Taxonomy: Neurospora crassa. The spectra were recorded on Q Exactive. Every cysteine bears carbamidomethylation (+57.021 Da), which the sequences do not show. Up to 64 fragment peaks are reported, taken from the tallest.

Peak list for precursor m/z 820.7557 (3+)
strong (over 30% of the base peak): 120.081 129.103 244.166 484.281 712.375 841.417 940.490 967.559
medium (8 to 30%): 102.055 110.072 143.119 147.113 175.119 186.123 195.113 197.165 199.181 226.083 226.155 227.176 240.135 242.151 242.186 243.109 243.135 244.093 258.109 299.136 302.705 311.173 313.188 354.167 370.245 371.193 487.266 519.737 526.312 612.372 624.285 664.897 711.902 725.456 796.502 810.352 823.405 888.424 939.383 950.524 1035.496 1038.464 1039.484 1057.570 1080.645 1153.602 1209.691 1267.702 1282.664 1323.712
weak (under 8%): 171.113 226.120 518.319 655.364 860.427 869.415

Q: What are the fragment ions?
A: 129.103: y(1)-H2O; 841.417: y(8)-H3PO4; 940.490: y(9)-H3PO4; 244.166: y(2); 712.375: y(7)-H3PO4; 484.281: b(9)(2+); 967.559: b(9); 725.456: b(6); 371.193: internal LQE; 810.352: y(7); 612.372: b(5); 1038.464: y(9); 258.109: internal QE; 796.502: b(7); 226.083: internal EN-H2O; 244.093: internal EN; 526.312: y(5)-H3PO4; 226.155: y(2)-H2O; 1039.484: y(9) iso1; 227.176: internal LL; 102.055: E immonium; 147.113: y(1); 242.186: b(2); 950.524: b(9)-NH3; 370.245: b(3); 1080.645: b(10); 199.181: internal LL-CO; 624.285: y(5); 939.383: y(8); 1209.691: b(11); 1153.602: y(11)-H3PO4; 243.135: internal EL; 242.151: internal LQ; 243.109: internal ANG; 143.119: internal GI-CO; 313.188: y(3)-H3PO4; 519.737: y(9)(2+); 1323.712: b(12); 711.902: b(13)(2+); 171.113: internal GI

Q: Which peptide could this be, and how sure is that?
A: KLQELLANGIENVVEGEGRS[Phospho]PK
P(correct): 99%

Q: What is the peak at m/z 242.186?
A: m/z 242.186: b(2), the first 2 residues (KL), charge 1+.

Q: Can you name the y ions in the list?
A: y1, y2, y5, y7, y8 and y9.